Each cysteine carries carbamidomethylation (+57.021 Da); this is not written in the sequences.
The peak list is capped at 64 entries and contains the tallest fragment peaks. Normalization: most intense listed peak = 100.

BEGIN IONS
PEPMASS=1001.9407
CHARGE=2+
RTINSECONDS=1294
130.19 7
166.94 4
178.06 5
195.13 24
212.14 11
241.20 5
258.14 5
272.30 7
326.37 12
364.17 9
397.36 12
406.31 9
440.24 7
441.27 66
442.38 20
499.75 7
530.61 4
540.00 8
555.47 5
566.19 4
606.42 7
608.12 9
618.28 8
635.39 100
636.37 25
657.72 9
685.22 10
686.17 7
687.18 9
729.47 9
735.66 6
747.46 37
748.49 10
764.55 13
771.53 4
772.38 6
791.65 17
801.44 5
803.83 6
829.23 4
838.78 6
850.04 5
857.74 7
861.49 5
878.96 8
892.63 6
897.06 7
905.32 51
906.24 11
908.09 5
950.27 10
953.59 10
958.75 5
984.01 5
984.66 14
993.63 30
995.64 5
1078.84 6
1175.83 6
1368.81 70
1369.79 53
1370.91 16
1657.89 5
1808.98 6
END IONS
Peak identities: 606.42 (y5+) | 1368.81 (y12+) | 685.22 (y12++) | 1808.98 (y16+) | 905.32 (y16++) | 195.13 (b2+ +GH) | 406.31 (b4+ +PN) | 635.39 (b6+ +ND) | 829.23 (b8+ +PP) | 130.19 (y1-NH3+) | 258.14 (y2-H2O+) | 618.28 (b6-NH3+) | 801.44 (a8+) | 636.37 (b6+ M+1) | 1369.79 (y12+ M+1)
Candidate sequences:
- GHPNNDPPPELNDENSEK: 90%
Precursor mass error: +0.2 ppm
Observed mass: 2001.867 Da
Order not shown by the fragments: G1-H2, P3-N4, N5-D6, P9-D13, E14-K18

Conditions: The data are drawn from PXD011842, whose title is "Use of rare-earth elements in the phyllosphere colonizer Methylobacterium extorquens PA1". Organism(s): Methylorubrum extorquens PA1. Experimental condition: strain: PA1; material: bacterial cells. The peptides come from proteins digested with trypsin. Precursors were fragmented using HCD; instrument: Orbitrap Fusion. Fragment masses are of low resolution, good to about 0.5 m/z.